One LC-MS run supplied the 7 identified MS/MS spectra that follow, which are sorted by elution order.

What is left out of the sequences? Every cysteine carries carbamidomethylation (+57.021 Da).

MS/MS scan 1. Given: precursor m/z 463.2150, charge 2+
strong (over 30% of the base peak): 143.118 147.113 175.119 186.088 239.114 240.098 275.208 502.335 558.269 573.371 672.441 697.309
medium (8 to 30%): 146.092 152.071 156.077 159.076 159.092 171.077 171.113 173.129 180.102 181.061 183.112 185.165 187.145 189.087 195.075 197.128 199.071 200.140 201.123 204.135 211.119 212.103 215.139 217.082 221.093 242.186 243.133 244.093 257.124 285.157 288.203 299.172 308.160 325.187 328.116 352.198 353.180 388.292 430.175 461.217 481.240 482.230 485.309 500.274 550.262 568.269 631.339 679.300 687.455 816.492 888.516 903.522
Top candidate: YGFPPGCK 90%
Precursor mass error: -1.0 ppm
Order taken from the database: Y1-G2, P5-C7
Peak annotations: y1 at 147.113; y4 at 461.217; y5 at 558.269; b2 at 221.093
Looks chimeric with: QQIESEVANLKK [z=3] - b2 at 257.124; y2 at 275.208; y3 at 388.292; y4 at 502.335; y5 at 573.371; y6 at 672.441; y8 at 888.516

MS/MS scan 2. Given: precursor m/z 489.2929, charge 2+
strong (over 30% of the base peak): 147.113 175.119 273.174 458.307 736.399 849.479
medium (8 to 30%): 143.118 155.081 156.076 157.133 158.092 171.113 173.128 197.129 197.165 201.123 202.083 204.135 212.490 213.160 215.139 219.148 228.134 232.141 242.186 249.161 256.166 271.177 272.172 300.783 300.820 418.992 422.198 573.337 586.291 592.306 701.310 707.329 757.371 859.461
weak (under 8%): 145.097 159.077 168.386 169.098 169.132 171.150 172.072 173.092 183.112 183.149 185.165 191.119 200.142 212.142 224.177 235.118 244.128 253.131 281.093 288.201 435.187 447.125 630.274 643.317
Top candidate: KLYDGLLR 99%
Precursor mass error: +0.7 ppm
Order taken from the database: G5-L6
Peak annotations: y1 at 175.119; y2 at 288.201; y4 at 458.307; y5 at 573.337; y6 at 736.399; y7 at 849.479; b2 at 242.186; y1-NH3 at 158.092; y2-NH3 at 271.177; b2-H2O at 224.177

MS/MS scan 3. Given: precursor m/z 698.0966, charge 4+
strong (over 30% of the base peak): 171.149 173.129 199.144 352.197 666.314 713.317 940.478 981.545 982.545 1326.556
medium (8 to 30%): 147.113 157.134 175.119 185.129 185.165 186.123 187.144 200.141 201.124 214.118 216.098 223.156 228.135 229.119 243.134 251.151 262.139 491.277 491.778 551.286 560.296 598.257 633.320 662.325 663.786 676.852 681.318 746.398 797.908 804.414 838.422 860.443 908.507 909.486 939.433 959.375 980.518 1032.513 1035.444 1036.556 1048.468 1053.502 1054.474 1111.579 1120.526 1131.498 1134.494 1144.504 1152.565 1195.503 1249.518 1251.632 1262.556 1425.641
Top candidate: VVTIHPGGFQTNIVGSQDSWDKM(ox)EK 90%
Precursor mass error: +3.0 ppm
Order taken from the database: T3-H5, P6-F9, T11-N12, G15-D18, S19-W20, K22-E24
Peak annotations: y1 at 147.113; y4 at 551.286; y5 at 666.314; y7 at 939.433; y11 at 1326.556; y11^2+ at 663.786; y12 at 1425.641; y12^2+ at 713.317; y20^2+ at 1120.526; b2 at 199.144; b9 at 908.507; b10 at 1036.556; b12 at 1251.632; y12-CH4SO^2+ at 681.318; b11-H2O^2+ at 560.296; a2 at 171.149; TIH internal at 352.197

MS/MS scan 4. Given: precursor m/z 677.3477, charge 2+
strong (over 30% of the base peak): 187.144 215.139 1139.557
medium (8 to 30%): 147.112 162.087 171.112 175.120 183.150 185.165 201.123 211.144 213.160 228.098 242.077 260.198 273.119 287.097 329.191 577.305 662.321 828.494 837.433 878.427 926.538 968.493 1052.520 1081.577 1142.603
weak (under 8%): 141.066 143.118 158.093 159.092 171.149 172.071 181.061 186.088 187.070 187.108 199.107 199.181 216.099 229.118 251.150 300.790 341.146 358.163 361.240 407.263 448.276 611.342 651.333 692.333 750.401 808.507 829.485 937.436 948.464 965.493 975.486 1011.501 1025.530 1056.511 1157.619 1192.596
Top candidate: TLSSQSVDEFLK 99%
Precursor mass error: -1.1 ppm
Order taken from the database: T1-L2, D8-E9
Peak annotations: y1 at 147.112; y2 at 260.198; y3 at 407.263; y5 at 651.333; y6 at 750.401; y7 at 837.433; y8 at 965.493; y9 at 1052.520; y10 at 1139.557; b2 at 215.139; y8-NH3 at 948.464; a2 at 187.144

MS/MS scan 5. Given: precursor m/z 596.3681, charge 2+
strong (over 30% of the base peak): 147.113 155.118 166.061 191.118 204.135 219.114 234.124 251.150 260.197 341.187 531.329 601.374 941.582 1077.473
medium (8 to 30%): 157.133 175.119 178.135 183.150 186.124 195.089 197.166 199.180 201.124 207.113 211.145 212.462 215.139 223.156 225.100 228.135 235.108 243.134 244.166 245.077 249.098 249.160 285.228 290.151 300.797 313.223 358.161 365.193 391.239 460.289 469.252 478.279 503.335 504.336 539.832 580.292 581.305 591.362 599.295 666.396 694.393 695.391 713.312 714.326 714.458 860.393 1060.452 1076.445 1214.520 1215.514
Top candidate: IHNLIPIMLK 99%
Precursor mass error: +0.6 ppm
Order taken from the database: P6-I7
Peak annotations: y1 at 147.113; y2 at 260.197; y3 at 391.239; y5 at 601.374; y6 at 714.458; y8 at 941.582; y9^2+ at 539.832; b2 at 251.150; b3 at 365.193; b4 at 478.279; b5 at 591.362; a2 at 223.156
Looks chimeric with: KLAFAYLEDLHSEFDEQHGK [z=4] - y2 at 204.135; b3 at 313.223; b4 at 460.289; y4 at 469.252; b5 at 531.329; b6 at 694.393; y7 at 860.393

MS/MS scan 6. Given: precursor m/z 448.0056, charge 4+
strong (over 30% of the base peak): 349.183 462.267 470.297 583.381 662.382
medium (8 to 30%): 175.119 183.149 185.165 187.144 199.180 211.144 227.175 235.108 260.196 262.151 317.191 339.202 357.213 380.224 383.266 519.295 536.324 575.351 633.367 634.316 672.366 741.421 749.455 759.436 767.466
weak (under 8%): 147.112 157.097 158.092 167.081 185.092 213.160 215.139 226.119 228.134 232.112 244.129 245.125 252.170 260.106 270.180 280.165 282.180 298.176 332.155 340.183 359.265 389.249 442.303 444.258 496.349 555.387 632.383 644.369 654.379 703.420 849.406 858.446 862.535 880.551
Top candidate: EDPLKGHVPLALCVLK 90%
Precursor mass error: -1.9 ppm
Order taken from the database: E1-G6, H7-L10
Peak annotations: y1 at 147.112; y2 at 260.196; y3 at 359.265; y4 at 519.295; y5 at 632.383; y6 at 703.420; y10^2+ at 575.351; b8-H2O at 858.446
Looks chimeric with: DKLILPSIISSR [z=3] - y1 at 175.119; b2 at 244.129; y2 at 262.151; y3 at 349.183; b3 at 357.213; y4 at 462.267; b4 at 470.297; b5 at 583.381; y6 at 662.382; y7 at 759.436; b7 at 767.466; b8 at 880.551

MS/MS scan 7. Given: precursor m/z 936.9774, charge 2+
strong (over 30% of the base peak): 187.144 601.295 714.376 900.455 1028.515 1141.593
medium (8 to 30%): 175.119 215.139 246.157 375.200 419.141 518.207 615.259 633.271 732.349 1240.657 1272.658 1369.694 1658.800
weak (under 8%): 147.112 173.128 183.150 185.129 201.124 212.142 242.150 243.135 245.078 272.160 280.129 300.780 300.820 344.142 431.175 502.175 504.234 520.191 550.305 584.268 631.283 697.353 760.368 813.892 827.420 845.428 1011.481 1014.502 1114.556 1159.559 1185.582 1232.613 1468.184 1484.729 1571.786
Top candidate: TISSDEVLQWLPEEAR 90%
Precursor mass error: +7.3 ppm
Order taken from the database: T1-I2
Peak annotations: y1 at 175.119; y2 at 246.157; y3 at 375.200; y5 at 601.295; y6 at 714.376; y7 at 900.455; y8 at 1028.515; y9 at 1141.593; y10 at 1240.657; y12 at 1484.729; y13 at 1571.786; y14 at 1658.800; b2 at 215.139; b5 at 504.234; b6 at 633.271; b7 at 732.349; b8 at 845.428; b10 at 1159.559; b11 at 1272.658; b12 at 1369.694; y5-NH3 at 584.268; y6-NH3 at 697.353; y8-NH3 at 1011.481; b6-H2O at 615.259; b8-H2O at 827.420; a2 at 187.144; IS-CO internal at 173.128; IS internal at 201.124; LQ internal at 242.150; DE internal at 245.078; SSDE internal at 419.141; SDEV internal at 431.175

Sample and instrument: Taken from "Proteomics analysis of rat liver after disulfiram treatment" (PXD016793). Taxonomy: Rattus norvegicus. Experimental condition: strain: Sprague-Dawley; material: liver; treatment: disulfiram; dose: 100 mg/kg body weight; medium: standard diet; time: 12 weeks. Protein digestion was performed with trypsin. Spectra were acquired by HCD fragmentation; the instrument was Q Exactive.